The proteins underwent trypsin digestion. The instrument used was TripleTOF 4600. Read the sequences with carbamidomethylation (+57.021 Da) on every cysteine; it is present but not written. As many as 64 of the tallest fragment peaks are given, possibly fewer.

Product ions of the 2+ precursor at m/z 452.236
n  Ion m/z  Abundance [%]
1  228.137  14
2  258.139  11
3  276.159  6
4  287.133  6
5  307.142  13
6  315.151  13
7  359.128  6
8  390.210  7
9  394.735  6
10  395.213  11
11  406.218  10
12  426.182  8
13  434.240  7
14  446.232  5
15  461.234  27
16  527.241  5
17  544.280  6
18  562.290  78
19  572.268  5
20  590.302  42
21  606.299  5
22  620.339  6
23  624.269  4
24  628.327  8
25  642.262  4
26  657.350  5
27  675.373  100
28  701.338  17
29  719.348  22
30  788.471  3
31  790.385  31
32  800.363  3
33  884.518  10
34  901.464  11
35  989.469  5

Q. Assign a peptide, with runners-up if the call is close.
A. IAEPSVCK
How sure: 0.99

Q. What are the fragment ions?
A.
* 406.218 = y3
* 590.302 = y5
* 701.338 = y6-H2O
* 719.348 = y6
* 790.385 = y7

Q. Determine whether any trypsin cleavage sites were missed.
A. No.